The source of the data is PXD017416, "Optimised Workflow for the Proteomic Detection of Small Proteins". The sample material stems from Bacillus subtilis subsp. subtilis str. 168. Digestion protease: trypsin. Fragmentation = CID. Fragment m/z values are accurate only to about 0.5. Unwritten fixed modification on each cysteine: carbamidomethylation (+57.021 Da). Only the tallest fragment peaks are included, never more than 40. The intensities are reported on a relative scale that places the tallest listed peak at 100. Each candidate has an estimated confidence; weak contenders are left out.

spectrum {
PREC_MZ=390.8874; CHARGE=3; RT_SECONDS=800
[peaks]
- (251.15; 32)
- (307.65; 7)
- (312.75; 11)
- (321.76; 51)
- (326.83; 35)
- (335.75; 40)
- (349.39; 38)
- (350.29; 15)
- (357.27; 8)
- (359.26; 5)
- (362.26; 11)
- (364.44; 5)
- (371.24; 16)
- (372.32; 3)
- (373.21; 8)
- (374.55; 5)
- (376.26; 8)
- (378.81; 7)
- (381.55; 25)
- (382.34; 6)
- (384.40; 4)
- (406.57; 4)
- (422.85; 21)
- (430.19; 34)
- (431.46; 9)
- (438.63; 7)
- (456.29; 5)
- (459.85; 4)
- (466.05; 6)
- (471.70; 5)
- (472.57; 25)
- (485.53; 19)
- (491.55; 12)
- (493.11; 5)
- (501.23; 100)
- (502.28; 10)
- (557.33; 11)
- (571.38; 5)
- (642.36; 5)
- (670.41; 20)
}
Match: AVRETLAAKPD
Probability correct: 99%
Calculated mass: 1169.6404 Da
Matched intensity: 54%
Backbone bonds with an ion: 6 of 10
From protein: Probable fructose-bisphosphate aldolase (fbaA, P13243)
Taxon: Bacillus subtilis
Measured neutral mass: 1169.640 Da
Peptide ends: one end was not made by the enzyme
Residues the ladder does not order: A1-R3, K9-D11
Peak identities:
* 251.15 = y5(2+)
* 307.65 = y6(2+)
* 326.83 = b6-H2O(2+)
* 335.75 = b6(2+)
* 359.26 = y3
* 362.26 = b7-H2O(2+)
* 371.24 = b7(2+)
* 422.85 = y8(2+)
* 430.19 = y4
* 456.29 = b4
* 501.23 = y5
* 502.28 = y5 M+1
* 557.33 = b5
* 670.41 = b6